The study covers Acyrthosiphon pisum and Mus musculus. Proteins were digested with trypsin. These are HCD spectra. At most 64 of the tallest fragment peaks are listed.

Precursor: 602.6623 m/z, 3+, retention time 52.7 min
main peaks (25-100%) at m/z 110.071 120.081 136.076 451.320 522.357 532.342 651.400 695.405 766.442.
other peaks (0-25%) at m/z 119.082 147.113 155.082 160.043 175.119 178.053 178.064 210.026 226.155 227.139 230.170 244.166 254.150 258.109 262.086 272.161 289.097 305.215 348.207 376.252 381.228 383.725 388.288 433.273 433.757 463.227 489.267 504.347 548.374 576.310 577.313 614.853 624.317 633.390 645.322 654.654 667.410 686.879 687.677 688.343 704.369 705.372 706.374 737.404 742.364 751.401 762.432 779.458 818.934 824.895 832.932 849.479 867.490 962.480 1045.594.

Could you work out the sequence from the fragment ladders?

From precursor m/z 602.6623 and charge 3+, the neutral mass comes to 1804.965 Da.

The y series goes from the C-terminus, and its starting value is water plus a proton (19.018):
y1 451.320: +432.302 = K(+304.21)
y2 522.357: +71.037 = A
y3 651.400: +129.043 = E
y4 779.458: +128.058 = Q
MH+ exceeds the last y ion by 1026.51, corresponding to an open gap

The b ladder begins at 1.007 (a proton) and is read from the N-terminus:
b1 376.252: +375.245 = A with the terminal +304.21
b2 433.273: +57.021 = G
b3 532.342: +99.069 = V
b4 695.405: +163.063 = Y
b5 766.442: +71.037 = A
b6 867.490: +101.048 = T

The complement of y 779.458 lies 160.03 from b 867.490: C(+57.02)

For the matched peptide, [TMTpro]-AGVYATC[Carbamidomethyl]QEAK[TMTpro], the calculated mass is 1804.964 Da.

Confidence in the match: 99%
Assignments:
451.320  y1
522.357  y2
651.400  y3
779.458  y4
376.252  b1
433.273  b2
532.342  b3
695.405  b4
766.442  b5
867.490  b6
633.390  y3-H2O
762.432  y4-NH3
381.228  y4-H2O^2+
849.479  b6-H2O
504.347  a3
667.410  a4
258.109  int(QE)
262.086  int(TC[Carbamidomethyl])
289.097  int(C[Carbamidomethyl]Q)
136.076  immonium Y
305.215  cleaved tag